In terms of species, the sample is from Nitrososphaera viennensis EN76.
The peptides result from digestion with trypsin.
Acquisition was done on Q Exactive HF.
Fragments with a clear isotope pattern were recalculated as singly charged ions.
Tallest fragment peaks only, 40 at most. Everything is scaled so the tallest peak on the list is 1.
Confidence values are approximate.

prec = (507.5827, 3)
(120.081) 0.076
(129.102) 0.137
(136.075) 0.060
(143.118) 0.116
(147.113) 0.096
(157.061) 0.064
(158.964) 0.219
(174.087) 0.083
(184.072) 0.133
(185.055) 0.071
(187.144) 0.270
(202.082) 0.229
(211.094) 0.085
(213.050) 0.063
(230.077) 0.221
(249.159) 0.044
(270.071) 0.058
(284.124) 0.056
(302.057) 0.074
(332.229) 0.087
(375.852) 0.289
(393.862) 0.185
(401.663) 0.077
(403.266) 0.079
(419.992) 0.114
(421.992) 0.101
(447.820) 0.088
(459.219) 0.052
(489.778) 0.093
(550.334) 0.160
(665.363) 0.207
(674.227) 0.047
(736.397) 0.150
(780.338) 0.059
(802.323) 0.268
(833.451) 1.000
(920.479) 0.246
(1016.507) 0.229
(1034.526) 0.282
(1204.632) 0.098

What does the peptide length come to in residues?
Its length is 15 residues.

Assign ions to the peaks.
y1 147.113 | y3 332.229 | y4 403.266 | y5 550.334 | y6 665.363 | y7 736.397 | y8 833.451 | y9 920.479 | y10 1034.526 | y12 1204.632 | b2 230.077 | y1-18 129.102 | y10-18 1016.507 | b2-17 213.050 | a2 202.082 | PAD internal 284.124 | imm. F 120.081

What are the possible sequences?
NDSGINSPADFAGKK
Posterior probability: 0.99

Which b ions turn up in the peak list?
b2.